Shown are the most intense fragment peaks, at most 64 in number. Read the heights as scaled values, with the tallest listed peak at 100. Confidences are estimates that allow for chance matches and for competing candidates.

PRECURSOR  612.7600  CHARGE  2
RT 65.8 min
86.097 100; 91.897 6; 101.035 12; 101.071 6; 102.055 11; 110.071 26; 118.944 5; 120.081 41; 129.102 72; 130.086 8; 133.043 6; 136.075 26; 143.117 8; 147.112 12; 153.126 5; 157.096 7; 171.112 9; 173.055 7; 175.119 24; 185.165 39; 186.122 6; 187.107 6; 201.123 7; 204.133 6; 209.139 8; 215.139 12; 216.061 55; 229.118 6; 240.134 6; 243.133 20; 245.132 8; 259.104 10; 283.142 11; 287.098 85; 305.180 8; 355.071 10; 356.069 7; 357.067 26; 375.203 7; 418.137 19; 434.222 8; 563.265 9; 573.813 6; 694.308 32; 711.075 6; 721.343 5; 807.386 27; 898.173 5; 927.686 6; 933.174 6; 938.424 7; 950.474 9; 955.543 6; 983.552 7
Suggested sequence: [+43.0058]-GDAMIMEETGK
Posterior probability: 90%
Formula: C48H81N13O20S2; Precursor mass error: -8.8 ppm; Cleavages seen: 10 of 10; Organism: Homo sapiens; Order taken from the database: none
Fragment ions: 86.097 (immonium L/I), 101.035 (b1), 102.055 (immonium E), 129.102 (y1-H2O), 130.086 (y1-NH3), 147.112 (y1), 186.122 (y2-H2O), 187.107 (y2-NH3), 204.133 (y2), 216.061 (b2), 245.132 (internal MI), 259.104 (a3), 287.098 (b3), 305.180 (y3), 418.137 (b4), 434.222 (y4), 563.265 (y5), 694.308 (y6), 807.386 (y7), 938.424 (y8)

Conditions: Species sampled: Homo sapiens. Conditions of this sample: material: cultured cells; fraction: HILIC fraction 9. The enzyme used for digestion was trypsin. Acquired with HCD fragmentation.